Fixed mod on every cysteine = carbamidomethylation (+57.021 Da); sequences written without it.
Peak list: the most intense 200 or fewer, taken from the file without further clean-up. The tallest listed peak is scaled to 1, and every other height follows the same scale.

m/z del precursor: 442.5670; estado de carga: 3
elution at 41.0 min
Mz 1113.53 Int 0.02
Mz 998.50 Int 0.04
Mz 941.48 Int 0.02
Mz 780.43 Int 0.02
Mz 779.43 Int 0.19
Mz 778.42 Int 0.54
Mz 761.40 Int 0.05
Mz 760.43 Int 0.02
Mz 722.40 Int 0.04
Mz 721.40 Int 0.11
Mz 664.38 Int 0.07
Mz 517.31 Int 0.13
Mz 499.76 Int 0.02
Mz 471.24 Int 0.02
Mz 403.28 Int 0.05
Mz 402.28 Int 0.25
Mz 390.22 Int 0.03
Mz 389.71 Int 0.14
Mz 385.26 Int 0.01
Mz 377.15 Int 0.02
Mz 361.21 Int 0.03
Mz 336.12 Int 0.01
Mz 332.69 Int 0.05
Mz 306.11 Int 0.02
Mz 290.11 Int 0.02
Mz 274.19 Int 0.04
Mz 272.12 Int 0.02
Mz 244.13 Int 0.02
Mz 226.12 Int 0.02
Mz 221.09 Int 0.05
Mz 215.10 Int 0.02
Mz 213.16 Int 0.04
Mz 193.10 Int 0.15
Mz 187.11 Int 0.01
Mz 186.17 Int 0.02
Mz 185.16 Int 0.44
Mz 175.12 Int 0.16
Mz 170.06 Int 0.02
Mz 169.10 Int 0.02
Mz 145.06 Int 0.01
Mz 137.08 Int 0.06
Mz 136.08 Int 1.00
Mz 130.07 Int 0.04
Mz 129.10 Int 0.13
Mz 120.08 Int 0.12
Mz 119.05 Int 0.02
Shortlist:
  LVDGYGGFDKVR (prob. 0.99)
PTMs: none
Monoisotopic mass: 1324.6776 Da
Bond coverage: 10 of 11
Stretches of unproven order: L1-V2
Fragment matches: y1 at 175.12 | y2 at 274.19 | y3 at 402.28 | y4 at 517.31 | y5 at 664.38 | y5^2+ at 332.69 | y6 at 721.40 | y6^2+ at 361.21 | y7 at 778.42 | y7^2+ at 389.71 | y8 at 941.48 | y8^2+ at 471.24 | y9 at 998.50 | y9^2+ at 499.76 | y10 at 1113.53 | b2 at 213.16 | y3-NH3 at 385.26 | y7-NH3 at 761.40 | a2 at 185.16 | internal VD-CO at 187.11 | internal GY-CO at 193.10 | internal VD at 215.10 | internal GY at 221.09 | internal DK at 244.13 | internal VDG at 272.12 | internal DGY at 336.12 | internal GGFD at 377.15 | immonium F at 120.08 | immonium Y at 136.08 | immonium Y isotope at 137.08 | a2 isotope at 186.17 | y7^2+ isotope at 390.22 | y3 isotope at 403.28 | y6 isotope at 722.40 | y7 isotope at 779.43 | y7 2nd isotope at 780.43

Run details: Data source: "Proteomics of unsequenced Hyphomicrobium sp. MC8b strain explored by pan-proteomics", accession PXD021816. Sample organism: Hyphomicrobium sp. MC8b. Conditions of this sample: strain: MC8b; material: cells; medium: mineral minimal medium; time: exponential phase; genome: PRJEB40967. Protein digestion was performed with trypsin. MS used: Q Exactive HF.